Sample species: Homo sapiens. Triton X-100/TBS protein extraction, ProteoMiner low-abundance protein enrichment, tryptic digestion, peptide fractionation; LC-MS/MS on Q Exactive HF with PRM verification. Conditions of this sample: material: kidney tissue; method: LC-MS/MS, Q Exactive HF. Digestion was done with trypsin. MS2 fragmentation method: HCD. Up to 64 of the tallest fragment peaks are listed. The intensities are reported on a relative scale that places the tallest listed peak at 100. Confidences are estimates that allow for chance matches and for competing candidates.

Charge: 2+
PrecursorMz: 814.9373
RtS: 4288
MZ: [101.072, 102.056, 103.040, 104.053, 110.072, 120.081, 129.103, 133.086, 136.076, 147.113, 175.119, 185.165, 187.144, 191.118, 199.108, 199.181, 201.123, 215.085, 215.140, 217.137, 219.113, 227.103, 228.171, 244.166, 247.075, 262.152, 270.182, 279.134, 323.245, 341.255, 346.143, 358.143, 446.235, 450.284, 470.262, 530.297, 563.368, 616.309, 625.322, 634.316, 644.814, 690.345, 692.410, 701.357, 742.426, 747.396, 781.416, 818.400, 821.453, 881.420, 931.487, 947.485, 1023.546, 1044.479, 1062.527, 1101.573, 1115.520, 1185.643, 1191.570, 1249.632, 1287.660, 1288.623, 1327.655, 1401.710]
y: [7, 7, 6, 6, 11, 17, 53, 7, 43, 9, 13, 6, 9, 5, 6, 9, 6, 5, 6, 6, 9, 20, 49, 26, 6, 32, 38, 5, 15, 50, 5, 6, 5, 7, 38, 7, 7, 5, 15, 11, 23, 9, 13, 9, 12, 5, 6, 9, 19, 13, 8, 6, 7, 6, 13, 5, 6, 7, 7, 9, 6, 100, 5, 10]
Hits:
1. VKIPEMLQAEIDSR (prob. 99%)
PTMs: none
Formula: C70H121N19O23S
Calculated monoisotopic mass: 1627.8603 Da
Error: -0.2 ppm
Cleavages seen: 9 of 13
Source protein: Rho guanine nucleotide exchange factor 11 (ARHGEF11, O15085)
Residues: 377-390
Species: Homo sapiens
Observed mass: 1627.860 Da
Order taken from the database: V1-K2, A9-D12
Peak annotations:
immonium Q 101.072
immonium E 102.056
immonium M 104.053
y1+ 175.119
PE-CO internal 199.108
PE internal 227.103
b2+ 228.171
y2+ 262.152
b3-H2O+ 323.245
b3+ 341.255
PEM internal 358.143
y11++ 644.814
y6+ 690.345
y12++ 701.357
y7+ 818.400
y8+ 931.487
y9+ 1062.527
y10+ 1191.570
y11+ 1288.623
y12+ 1401.710